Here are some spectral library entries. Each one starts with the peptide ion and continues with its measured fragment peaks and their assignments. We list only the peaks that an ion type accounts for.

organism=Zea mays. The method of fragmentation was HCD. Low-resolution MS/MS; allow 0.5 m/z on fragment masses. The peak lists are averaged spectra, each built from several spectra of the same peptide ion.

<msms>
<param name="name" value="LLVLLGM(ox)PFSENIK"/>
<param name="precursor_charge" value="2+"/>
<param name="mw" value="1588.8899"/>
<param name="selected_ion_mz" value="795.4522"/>
<mass_to_charge>590.28 834.41 1038.44 1039.43 1087.52 1088.52 1151.51 1152.50 1264.60 1363.71</mass_to_charge>
<int>22.3 100.0 76.0 34.7 31.4 16.7 36.7 21.0 20.3 8.0</int>
<assignment>"y5" "y7" "y9" "y9 isotope" "b10" "b10 isotope" "y10" "y10 isotope" "y11" "y12"</assignment>
</msms>
Reliability: near certain, 99%

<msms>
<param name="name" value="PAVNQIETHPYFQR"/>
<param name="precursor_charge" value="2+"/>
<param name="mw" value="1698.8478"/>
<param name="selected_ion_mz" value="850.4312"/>
<mass_to_charge>141.27 169.08 175.20 268.18 303.12 382.31 450.34 493.32 510.36 539.37 623.41 710.45 711.50 716.99 766.73 802.19 847.52 848.42 948.58 949.59 990.55 1077.57 1078.59 1087.65 1190.65 1191.70 1318.78 1432.82 1433.76</mass_to_charge>
<int>17.0 45.6 12.1 13.5 100.0 11.1 11.9 12.7 17.2 18.4 9.0 79.4 21.0 14.7 13.1 9.6 28.6 10.2 31.3 14.0 11.9 54.9 25.2 22.3 34.9 19.9 17.2 22.0 11.3</int>
<assignment>"a2" "b2" "y1" "b3" "y2" "b4" "y3" "b5-NH3" "b5" "y8²⁺" "b6" "y5" "y5 isotope" "y11²⁺" "y12²⁺" "y13²⁺" "y6" "y6 isotope" "y7" "y7 isotope" "b9" "y8" "y8 isotope" "b10" "y9" "y9 isotope" "y10" "y11" "y11 isotope"</assignment>
</msms>
Reliability: near certain, 99%

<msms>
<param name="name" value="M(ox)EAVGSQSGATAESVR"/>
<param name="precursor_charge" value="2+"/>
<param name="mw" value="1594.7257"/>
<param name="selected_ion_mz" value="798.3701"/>
<mass_to_charge>175.15 274.22 662.49 702.51 877.55 1005.62 1092.58 1093.68 1131.67 1149.63 1150.62 1248.72 1249.73 1319.74 1320.79 1322.72</mass_to_charge>
<int>23.0 4.2 12.5 18.0 40.0 18.6 19.5 6.6 8.5 100.0 39.6 35.9 15.4 14.4 6.4 4.6</int>
<assignment>"y1" "y2" "y6" "b7-NH3" "y9" "y10" "y11" "y11 isotope" "y12-H2O" "y12" "y12 isotope" "y13" "y13 isotope" "y14" "y14 isotope" "b14"</assignment>
</msms>
Reliability: near certain, 99%

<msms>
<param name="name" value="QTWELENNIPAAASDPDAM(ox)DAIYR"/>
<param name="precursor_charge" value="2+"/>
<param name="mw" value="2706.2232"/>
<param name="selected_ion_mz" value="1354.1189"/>
<mass_to_charge>212.15 230.09 399.15 522.24 523.31 527.21 528.17 529.16 545.21 637.36 658.26 770.32 787.32 855.35 883.42 901.48 997.41 998.37 999.42 1067.42 1068.37 1110.54 1111.47 1112.46 1128.54 1269.60 1340.58 1341.60 1579.71 1580.77</mass_to_charge>
<int>14.5 18.9 23.9 64.0 21.1 25.8 52.9 23.4 31.0 24.3 18.3 18.7 21.4 49.3 14.3 12.5 17.3 33.0 24.5 100.0 84.4 25.4 70.9 49.7 20.1 20.5 18.9 16.5 95.8 95.1</int>
<assignment>"b2-H2O" "b2" "b3-NH3" "y4" "y4 isotope" "b4-H2O" "b4-NH3" "b4-NH3 isotope" "b4" "y5" "b5" "b6-NH3" "b6" "y7" "b7-H2O" "b7" "b8-H2O" "b8-NH3" "b8-NH3 isotope" "y9" "y9 isotope" "b9-H2O" "b9-NH3" "b9-NH3 isotope" "b9" "y11" "y12" "y12 isotope" "y15" "y15 isotope"</assignment>
</msms>
Reliability: near certain, 99%

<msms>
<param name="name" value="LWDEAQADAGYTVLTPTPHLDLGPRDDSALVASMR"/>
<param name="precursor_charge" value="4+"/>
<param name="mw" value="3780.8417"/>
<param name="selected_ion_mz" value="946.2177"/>
<mass_to_charge>136.07 159.16 272.23 300.29 415.26 615.35 650.98 687.99 743.46 744.66 834.54 835.62 949.57 975.85 1074.89 1125.43 1181.97 1231.48 1282.03 1359.92 1392.13 1487.80</mass_to_charge>
<int>6.5 5.3 9.9 8.1 8.3 4.5 9.6 4.5 4.5 28.0 8.9 3.6 4.0 22.5 100.0 44.2 41.6 14.0 17.2 6.1 9.8 4.0</int>
<assignment>"imm(Y)" "imm(W)" "a2" "b2" "b3" "b5" "y18³⁺" "y13²⁺" "b6" "y14²⁺ or y21-H2O³⁺" "y8" "y8 isotope" "y9" "y18²⁺" "y20²⁺" "y21²⁺" "y22²⁺" "y23²⁺" "y24²⁺ or b24²⁺" "b25²⁺" "y26²⁺" "y14"</assignment>
</msms>
Reliability: near certain, 99%